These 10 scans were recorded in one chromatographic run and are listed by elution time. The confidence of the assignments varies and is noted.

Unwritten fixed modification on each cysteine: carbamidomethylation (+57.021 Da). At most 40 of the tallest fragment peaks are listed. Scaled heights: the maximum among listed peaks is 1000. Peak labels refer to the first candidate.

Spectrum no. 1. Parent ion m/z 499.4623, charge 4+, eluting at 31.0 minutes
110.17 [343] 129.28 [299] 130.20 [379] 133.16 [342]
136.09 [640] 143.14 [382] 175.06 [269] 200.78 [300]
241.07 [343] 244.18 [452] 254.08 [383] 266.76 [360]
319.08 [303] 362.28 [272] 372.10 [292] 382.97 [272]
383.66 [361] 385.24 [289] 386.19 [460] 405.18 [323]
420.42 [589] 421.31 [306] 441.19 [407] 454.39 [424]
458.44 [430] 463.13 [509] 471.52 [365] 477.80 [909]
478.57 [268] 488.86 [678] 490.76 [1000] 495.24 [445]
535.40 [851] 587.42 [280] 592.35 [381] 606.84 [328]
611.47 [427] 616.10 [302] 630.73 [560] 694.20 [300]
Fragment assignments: none
Peptide candidates: not identified

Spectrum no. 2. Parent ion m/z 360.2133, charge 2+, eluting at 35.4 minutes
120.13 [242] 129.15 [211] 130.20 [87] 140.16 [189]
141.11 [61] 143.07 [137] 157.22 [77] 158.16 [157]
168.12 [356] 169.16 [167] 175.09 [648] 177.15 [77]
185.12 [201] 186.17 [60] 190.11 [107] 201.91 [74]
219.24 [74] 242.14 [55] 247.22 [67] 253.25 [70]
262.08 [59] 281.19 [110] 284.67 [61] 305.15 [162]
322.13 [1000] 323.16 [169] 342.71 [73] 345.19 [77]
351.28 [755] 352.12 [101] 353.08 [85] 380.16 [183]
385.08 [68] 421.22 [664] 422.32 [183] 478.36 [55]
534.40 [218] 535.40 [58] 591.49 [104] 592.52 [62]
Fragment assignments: y1 +R (175.09); y2 +F (322.13); b2 +IA (185.12); y1-NH3 (158.16); y2-NH3 (305.15); b5-H2O (380.16); precursor-H2O++ (351.28); imm. F (120.13)
Peptide candidates:
- IAVGGFR (low)

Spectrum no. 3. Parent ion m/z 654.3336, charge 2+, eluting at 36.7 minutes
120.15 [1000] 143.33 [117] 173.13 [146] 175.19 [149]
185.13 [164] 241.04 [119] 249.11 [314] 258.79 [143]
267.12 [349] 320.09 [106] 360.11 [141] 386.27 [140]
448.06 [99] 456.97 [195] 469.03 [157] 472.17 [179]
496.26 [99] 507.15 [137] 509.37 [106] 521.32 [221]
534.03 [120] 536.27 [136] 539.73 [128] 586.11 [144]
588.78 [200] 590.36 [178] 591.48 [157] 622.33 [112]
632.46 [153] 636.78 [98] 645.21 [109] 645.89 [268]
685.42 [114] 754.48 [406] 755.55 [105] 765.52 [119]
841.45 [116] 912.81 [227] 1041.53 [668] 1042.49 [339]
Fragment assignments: y2 +FT (267.12); y10++ (539.73); b3 +TQR (386.27); b7 (754.48); b8 +S (841.45); b9++ +A (456.97); b10 +E (1041.53); b10++ (521.32); y5-H2O (536.27); precursor-H2O++ (645.21); b7 isotope (755.55); b10 isotope (1042.49)
Peptide candidates:
- TQRPVTASAEFT (medium)
- TQRPATVSAEFT (very low)
More than one peptide fits the precursor and some of the fragments.

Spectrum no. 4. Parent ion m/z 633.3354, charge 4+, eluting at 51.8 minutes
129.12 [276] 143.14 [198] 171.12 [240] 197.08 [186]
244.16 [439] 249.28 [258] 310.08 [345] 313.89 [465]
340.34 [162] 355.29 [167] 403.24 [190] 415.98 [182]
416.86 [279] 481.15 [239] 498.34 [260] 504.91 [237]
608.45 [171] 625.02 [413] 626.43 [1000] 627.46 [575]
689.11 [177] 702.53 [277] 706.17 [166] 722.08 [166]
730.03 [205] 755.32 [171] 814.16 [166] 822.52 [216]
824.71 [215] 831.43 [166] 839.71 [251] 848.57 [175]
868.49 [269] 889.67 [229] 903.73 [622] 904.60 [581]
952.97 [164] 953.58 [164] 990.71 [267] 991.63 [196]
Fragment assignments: none
Peptide candidates: unassigned

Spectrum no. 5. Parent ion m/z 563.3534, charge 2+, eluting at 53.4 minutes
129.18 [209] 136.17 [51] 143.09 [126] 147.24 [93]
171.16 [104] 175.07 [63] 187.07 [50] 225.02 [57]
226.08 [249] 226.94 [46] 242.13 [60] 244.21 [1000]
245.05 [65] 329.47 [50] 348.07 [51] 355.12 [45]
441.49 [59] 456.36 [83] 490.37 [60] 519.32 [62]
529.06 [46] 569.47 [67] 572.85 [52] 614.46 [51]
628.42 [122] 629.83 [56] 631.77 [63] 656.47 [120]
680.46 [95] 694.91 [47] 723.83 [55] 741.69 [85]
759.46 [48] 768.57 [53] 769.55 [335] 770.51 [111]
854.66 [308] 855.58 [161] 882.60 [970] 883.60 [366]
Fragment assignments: y1 +K (147.24); y2 +P (244.21); b5 (569.47); b6 +S (656.47); b7 +I (769.55); b8 +I (882.60); b9++ +P (490.37); a6 (628.42); a8 (854.66); a1 or y1-H2O (129.18); b7 isotope (770.51); b8 isotope (883.60)
Peptide candidates:
- RLGIESIIPK (fairly high)
Explained intensity: 65% | Bonds covered: 5 of 9 | From protein: Energy-dependent translational throttle protein EttA (ettA, A0A1S1P0Y7) | Taxon: Methylorubrum extorquens

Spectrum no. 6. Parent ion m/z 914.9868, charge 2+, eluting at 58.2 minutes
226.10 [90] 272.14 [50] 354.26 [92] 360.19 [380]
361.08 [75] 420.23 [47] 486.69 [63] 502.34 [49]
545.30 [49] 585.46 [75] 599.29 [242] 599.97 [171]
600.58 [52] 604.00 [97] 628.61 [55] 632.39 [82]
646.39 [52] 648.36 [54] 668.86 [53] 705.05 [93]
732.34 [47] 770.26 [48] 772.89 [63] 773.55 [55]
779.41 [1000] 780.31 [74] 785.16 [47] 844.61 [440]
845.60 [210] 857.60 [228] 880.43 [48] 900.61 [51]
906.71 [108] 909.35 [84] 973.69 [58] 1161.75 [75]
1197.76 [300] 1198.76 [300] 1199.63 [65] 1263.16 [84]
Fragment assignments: none
Peptide candidates: none found

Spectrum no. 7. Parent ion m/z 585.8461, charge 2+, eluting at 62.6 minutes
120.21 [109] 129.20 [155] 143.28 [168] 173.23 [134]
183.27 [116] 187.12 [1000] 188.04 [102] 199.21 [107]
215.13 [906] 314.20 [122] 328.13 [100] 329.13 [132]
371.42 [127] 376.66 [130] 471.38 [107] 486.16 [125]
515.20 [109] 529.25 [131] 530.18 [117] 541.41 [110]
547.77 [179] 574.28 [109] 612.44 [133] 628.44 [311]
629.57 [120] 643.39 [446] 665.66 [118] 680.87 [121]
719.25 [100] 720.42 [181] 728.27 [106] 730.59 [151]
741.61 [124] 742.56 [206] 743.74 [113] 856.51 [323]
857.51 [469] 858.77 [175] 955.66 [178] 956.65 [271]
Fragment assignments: y6 (643.39); y7 +V (742.56); y8 +D (857.51); y9 +V (956.65); b2 +TL (215.13); b3 +V (314.20); y3-NH3 (328.13); a2 (187.12); y7 isotope (743.74)
Peptide candidates:
- TLVDVGLQVAR (medium)

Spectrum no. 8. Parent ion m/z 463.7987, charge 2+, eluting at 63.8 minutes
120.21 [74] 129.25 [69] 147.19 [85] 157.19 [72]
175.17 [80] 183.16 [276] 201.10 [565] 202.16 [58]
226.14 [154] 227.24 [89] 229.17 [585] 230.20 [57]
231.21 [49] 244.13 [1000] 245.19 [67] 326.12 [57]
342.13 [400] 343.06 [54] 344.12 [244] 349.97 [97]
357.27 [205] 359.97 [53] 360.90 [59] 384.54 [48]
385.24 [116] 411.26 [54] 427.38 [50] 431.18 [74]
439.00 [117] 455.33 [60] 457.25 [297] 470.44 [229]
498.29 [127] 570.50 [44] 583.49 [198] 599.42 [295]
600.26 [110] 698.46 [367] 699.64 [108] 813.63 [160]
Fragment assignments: y1 +R (175.17); y5 (570.50); y7 +SR (813.63); b2 +LS (201.10); b3 +R (357.27); y1-H2O (157.19); y3-NH3 (385.24); b2-H2O (183.16); b4-NH3 (411.26)
Peptide candidates:
- LSRAPKVR (low)

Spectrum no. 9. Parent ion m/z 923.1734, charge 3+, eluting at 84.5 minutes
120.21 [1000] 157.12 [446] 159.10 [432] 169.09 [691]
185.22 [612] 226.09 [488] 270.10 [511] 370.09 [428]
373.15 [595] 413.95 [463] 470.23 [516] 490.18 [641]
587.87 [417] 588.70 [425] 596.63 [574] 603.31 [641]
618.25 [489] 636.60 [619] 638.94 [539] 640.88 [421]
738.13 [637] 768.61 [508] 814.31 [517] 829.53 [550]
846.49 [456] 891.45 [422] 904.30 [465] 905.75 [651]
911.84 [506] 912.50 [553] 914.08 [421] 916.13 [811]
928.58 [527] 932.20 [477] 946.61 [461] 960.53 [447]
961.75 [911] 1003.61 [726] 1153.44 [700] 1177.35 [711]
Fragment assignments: none
Peptide candidates: not identified

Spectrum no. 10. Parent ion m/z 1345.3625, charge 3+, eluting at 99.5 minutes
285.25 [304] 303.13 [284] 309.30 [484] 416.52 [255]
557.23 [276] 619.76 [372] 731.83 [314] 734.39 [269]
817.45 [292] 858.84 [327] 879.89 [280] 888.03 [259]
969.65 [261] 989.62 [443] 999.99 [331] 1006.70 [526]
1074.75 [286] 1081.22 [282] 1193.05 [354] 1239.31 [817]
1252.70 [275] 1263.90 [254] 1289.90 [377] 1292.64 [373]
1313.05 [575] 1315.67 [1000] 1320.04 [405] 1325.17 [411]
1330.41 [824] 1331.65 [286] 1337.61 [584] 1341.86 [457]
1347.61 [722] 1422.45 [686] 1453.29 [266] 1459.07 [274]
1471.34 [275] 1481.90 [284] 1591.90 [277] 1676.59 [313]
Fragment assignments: none
Peptide candidates: no confident match

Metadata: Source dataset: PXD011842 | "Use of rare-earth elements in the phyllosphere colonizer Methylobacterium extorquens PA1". Origin (species): Methylorubrum extorquens PA1. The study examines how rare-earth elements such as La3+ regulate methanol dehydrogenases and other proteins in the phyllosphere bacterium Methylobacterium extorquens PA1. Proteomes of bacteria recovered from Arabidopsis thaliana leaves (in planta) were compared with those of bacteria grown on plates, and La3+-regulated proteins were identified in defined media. The sample: strain: PA1; material: bacterial cells. Enzyme: trypsin. The spectra come from Orbitrap Fusion, and fragmentation was by HCD. Fragments were measured at unit resolution, so match them within 0.5 m/z.